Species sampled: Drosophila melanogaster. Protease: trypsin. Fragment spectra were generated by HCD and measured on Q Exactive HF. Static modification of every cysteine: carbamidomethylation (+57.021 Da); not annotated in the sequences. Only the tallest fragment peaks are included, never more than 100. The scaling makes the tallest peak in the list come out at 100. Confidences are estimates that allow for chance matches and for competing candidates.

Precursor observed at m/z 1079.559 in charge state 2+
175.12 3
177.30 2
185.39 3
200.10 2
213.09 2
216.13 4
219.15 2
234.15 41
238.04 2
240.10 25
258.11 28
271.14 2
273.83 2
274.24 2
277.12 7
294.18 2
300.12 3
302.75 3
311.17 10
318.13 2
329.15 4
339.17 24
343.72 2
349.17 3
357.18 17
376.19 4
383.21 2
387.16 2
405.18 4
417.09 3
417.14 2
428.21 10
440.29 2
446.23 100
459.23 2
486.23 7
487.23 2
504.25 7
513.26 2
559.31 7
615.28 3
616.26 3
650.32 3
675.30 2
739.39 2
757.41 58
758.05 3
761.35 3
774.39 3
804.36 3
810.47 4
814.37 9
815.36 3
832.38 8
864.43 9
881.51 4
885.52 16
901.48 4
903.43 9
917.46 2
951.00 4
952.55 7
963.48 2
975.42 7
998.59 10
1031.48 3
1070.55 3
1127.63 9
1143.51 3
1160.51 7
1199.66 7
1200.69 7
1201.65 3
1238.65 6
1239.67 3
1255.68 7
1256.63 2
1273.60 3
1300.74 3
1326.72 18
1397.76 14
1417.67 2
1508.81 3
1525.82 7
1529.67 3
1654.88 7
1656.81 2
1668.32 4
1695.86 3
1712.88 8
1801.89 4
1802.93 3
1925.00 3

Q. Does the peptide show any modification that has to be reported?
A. No.

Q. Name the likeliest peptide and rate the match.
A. EQVFEQAAQELKPTIPDSK - 99%

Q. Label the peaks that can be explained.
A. 234.15: y2; 349.17: y3; 446.23: y4; 559.31: y5; 757.41: y7; 885.52: y8; 998.59: y9; 1127.63: y10; 1255.68: y11; 1326.72: y12; 1397.76: y13; 1525.82: y14; 1654.88: y15; 901.48: y16^2; 951.00: y17^2; 258.11: b2; 357.18: b3; 504.25: b4; 761.35: b6; 832.38: b7; 903.43: b8; 1031.48: b9; 1160.51: b10; 1273.60: b11; 1712.88: b15; 1925.00: b17; 216.13: y2-H2O; 428.21: y4-H2O; 739.39: y7-H2O; 1238.65: y11-NH3; 1508.81: y14-NH3; 240.10: b2-H2O; 339.17: b3-H2O; 486.23: b4-H2O; 487.23: b4-NH3; 615.28: b5-H2O; 616.26: b5-NH3; 814.37: b7-H2O; 815.36: b7-NH3; 1143.51: b10-NH3; 1695.86: b15-NH3; 1070.55: precursor-H2O^2; 200.10: int QA; 213.09: int PD; 277.12: int FE; 300.12: int PDS; 329.15: int EQA; 376.19: int VFE; 405.18: int FEQ; 440.29: int LKPT

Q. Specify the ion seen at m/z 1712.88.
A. The m/z 1712.88 peak is b15, meaning the first 15 residues (EQVFEQAAQELKPTI), charge 1+.

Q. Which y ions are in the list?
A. y2, y3, y4, y5, y7, y8, y9, y10, y11, y12, y13, y14, y15, y16 and y17.

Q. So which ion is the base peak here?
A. At m/z 446.23 the ion is y4, which denotes the last 4 residues (PDSK), charge 1+.